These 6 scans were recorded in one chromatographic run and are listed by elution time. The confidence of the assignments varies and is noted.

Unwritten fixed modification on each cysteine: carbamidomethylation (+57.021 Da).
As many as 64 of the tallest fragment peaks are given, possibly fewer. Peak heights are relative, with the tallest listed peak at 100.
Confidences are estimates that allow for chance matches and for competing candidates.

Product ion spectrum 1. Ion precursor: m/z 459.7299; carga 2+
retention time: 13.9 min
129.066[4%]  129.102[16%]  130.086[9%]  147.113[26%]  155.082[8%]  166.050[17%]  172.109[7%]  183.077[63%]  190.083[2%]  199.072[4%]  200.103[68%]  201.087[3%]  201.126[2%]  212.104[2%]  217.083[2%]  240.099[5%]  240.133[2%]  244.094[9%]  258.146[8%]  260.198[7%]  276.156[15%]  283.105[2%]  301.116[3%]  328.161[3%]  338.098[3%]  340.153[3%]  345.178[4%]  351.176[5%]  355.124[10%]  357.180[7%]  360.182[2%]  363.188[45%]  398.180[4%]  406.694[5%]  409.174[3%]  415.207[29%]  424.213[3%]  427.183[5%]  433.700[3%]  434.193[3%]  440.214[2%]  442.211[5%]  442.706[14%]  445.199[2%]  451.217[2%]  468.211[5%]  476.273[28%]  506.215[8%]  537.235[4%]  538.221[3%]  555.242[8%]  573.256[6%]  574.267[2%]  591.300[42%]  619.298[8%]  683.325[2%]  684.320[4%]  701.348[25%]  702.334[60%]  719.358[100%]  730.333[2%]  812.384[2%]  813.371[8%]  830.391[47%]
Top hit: AQQDLSEK (99%)
Assigned peaks: 719.358 = y(6)+ | 200.103 = b(2)+ | 183.077 = b(2)-NH3+ | 702.334 = y(6)-NH3+ | 830.391 = y(7)-NH3+ | 363.188 = y(3)+ | 591.300 = y(5)+ | 415.207 = y(7)-H2O++ | 476.273 = y(4)+ | 147.113 = y(1)+ | 701.348 = y(6)-H2O+ | 129.102 = y(1)-H2O+ | 276.156 = y(2)+ | 130.086 = y(1)-NH3+ | 244.094 = int QD | 258.146 = y(2)-H2O+ | 172.109 = a(2)+ | 357.180 = int QDL | 351.176 = y(6)-H2O++ | 199.072 = int SE-H2O | 345.178 = y(3)-H2O+ | 424.213 = y(7)++ | 328.161 = b(3)+ | 360.182 = y(6)++ | 574.267 = y(5)-NH3+ | 217.083 = int SE | 451.217 = p-NH3++

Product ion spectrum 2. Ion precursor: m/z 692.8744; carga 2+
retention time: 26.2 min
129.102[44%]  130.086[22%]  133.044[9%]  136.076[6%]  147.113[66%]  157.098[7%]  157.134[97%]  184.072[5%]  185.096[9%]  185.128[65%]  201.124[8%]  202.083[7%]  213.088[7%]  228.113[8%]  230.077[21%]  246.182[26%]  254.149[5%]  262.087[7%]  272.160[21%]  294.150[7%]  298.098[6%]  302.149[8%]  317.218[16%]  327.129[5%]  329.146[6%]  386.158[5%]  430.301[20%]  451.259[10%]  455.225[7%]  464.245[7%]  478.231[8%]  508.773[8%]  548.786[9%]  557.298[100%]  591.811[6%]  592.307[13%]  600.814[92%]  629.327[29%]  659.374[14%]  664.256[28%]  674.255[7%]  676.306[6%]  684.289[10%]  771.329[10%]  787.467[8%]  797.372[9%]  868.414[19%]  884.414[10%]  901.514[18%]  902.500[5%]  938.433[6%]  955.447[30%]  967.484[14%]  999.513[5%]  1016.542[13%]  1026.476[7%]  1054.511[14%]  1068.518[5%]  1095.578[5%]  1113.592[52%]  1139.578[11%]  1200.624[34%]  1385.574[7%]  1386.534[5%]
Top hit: AISPDNKNDIAVK (99%)
Assigned peaks: 557.298 = y(10)++ | 157.134 = a(2)+ | 600.814 = y(11)++ | 147.113 = y(1)+ | 185.128 = b(2)+ | 1113.592 = y(10)+ | 129.102 = y(1)-H2O+ | 1200.624 = y(11)+ | 955.447 = b(9)+ | 246.182 = y(2)+ | 130.086 = y(1)-NH3+ | 230.077 = int DN | 272.160 = b(3)+ | 430.301 = y(4)+ | 901.514 = y(8)+ | 317.218 = y(3)+ | 659.374 = y(6)+ | 592.307 = y(11)-NH3++ | 1016.542 = y(9)+ | 1139.578 = b(11)+ | 451.259 = y(8)++ | 548.786 = y(10)-NH3++ | 787.467 = y(7)+ | 478.231 = b(9)++ | 508.773 = y(9)++ | 201.124 = int IS | 455.225 = int PDNK | 213.088 = int PD | 202.083 = int DN-CO | 591.811 = y(11)-H2O++ | 938.433 = b(9)-NH3+ | 999.513 = y(9)-NH3+ | 327.129 = int PDN | 1095.578 = y(10)-H2O+ | 1068.518 = b(10)+ | 254.149 = b(3)-H2O+

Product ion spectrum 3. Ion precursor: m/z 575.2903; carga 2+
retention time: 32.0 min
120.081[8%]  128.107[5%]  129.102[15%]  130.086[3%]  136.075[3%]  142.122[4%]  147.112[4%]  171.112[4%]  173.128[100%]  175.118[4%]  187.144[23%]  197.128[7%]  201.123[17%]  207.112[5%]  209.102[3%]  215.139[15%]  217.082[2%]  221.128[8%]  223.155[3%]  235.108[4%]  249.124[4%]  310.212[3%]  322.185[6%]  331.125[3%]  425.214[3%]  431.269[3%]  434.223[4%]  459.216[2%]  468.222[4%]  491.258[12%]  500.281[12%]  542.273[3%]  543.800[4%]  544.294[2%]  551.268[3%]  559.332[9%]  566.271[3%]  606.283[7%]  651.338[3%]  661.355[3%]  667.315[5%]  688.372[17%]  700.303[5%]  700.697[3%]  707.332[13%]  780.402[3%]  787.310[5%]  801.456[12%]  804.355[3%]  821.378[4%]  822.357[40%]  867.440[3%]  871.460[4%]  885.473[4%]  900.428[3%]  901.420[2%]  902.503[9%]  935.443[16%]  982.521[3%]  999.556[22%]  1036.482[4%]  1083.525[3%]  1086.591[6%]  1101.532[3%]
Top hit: LTIN(+0.98)TDGTTGR (99%)
Assigned peaks: 822.357 = y(8)+ | 187.144 = a(2)+ | 935.443 = y(9)+ | 215.139 = b(2)+ | 707.332 = y(7)+ | 491.258 = y(5)+ | 606.283 = y(6)+ | 197.128 = b(2)-H2O+ | 468.222 = y(9)++ | 175.118 = y(1)+ | 1036.482 = y(10)+ | 900.428 = b(9)-H2O+ | 310.212 = b(3)-H2O+ | 804.355 = y(8)-H2O+ | 544.294 = b(5)+ | 901.420 = b(9)-NH3+ | 459.216 = y(9)-H2O++

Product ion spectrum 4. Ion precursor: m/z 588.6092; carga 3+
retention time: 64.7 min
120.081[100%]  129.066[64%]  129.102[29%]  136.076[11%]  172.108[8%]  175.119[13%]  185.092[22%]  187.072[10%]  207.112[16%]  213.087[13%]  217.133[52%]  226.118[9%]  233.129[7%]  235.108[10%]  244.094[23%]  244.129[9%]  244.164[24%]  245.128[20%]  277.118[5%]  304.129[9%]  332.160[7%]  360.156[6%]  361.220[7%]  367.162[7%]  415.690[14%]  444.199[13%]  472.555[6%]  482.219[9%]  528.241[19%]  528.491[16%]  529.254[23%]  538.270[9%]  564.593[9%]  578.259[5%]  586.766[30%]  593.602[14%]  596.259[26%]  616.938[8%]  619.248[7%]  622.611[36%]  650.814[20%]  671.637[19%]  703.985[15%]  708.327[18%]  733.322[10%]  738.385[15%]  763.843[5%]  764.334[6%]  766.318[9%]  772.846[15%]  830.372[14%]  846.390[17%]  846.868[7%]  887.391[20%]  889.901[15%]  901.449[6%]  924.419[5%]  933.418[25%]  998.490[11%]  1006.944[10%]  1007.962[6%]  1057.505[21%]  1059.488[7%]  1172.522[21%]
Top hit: DKNTCFPYTVYMPK (75%) or something unlisted (25%)
Assigned peaks: 120.081 = immonium F | 129.102 = y(1)-H2O+ | 244.164 = y(2)+ | 738.385 = y(6)+ | 136.076 = immonium Y | 766.318 = b(6)+ | 538.270 = y(4)+ | 226.118 = b(2)-H2O+ | 244.129 = b(2)+ | 619.248 = b(5)+ | 901.449 = y(7)+

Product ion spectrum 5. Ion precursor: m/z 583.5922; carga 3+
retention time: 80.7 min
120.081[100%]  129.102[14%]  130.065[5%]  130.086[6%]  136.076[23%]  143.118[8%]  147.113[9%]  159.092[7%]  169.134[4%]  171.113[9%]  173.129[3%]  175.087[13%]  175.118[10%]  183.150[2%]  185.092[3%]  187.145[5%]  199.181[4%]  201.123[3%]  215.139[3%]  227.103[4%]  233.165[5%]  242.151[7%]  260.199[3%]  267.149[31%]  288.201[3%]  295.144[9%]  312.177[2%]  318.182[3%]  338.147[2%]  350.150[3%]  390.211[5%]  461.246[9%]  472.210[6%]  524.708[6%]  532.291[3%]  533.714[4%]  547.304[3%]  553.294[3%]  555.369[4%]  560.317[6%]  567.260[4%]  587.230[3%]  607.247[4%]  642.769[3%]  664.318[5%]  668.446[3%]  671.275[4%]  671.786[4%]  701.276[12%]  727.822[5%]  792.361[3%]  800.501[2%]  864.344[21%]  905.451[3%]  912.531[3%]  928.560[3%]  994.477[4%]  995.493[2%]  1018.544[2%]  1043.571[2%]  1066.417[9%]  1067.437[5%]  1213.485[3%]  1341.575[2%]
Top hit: FFLGAFW(+15.99)YNDCHR (90%)
Assigned peaks: 120.081 = immonium F | 267.149 = a(2)+ | 136.076 = immonium Y | 864.344 = y(6)+ | 701.276 = y(5)+ | 175.118 = y(1)+ | 295.144 = b(2)+ | 1066.417 = y(7)+ | 171.113 = int LG | 143.118 = int LG-CO | 159.092 = immonium W | 242.151 = int LGA | 472.210 = y(3)+ | 524.708 = y(7)-H2O++ | 390.211 = b(3)-H2O+ | 727.822 = y(11)++ | 533.714 = y(7)++ | 671.275 = y(10)++ | 607.247 = y(8)++ | 350.150 = int FW(+15.99) | 792.361 = y(12)-H2O++ | 587.230 = y(4)+ | 1213.485 = y(8)+ | 318.182 = int FLG | 642.769 = y(9)++ | 312.177 = y(2)+

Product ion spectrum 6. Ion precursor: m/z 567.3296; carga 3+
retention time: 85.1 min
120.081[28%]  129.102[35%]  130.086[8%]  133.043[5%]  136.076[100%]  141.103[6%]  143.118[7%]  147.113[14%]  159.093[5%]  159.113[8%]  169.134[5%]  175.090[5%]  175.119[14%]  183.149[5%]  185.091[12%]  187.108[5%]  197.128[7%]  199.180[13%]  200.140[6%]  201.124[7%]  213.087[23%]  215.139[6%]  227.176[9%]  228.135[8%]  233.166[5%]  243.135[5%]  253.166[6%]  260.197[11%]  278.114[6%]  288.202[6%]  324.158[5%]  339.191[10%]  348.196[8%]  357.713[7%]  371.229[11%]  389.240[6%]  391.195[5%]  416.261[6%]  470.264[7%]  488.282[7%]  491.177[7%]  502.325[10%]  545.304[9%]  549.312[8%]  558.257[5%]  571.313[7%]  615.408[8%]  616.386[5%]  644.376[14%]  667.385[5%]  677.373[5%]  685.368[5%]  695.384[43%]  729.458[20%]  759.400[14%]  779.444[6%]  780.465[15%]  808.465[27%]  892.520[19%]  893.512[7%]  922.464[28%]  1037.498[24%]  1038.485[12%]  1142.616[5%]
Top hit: (+42.01)-LRPASQLYNIIEIK (40%) or something unlisted (60%)
Assigned peaks: 136.076 = immonium Y | 695.384 = b(6)+ | 129.102 = y(1)-H2O+ | 808.465 = b(7)+ | 729.458 = y(6)+ | 892.520 = y(7)+ | 147.113 = y(1)+ | 199.180 = int II-CO | 371.229 = y(3)-H2O+ | 260.197 = y(2)+ | 502.325 = y(4)+ | 339.191 = b(6)-H2O++ | 227.176 = int II | 228.135 = int NI | 130.086 = y(1)-NH3+ | 549.312 = b(5)-H2O+ | 348.196 = b(6)++ | 615.408 = y(5)+ | 470.264 = int NIIE | 389.240 = y(3)+ | 200.140 = int NI-CO | 278.114 = int YN | 215.139 = int IE-CO | 391.195 = int LYN | 677.373 = b(6)-H2O+ | 243.135 = int IE | 667.385 = a(6)+

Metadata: The sample was prepared from Dicentrarchus labrax. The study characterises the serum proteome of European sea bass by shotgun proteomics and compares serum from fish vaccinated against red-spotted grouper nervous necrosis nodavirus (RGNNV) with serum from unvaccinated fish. Experimental condition: material: blood serum. Protease used: trypsin. Instrument | Orbitrap Exploris 480.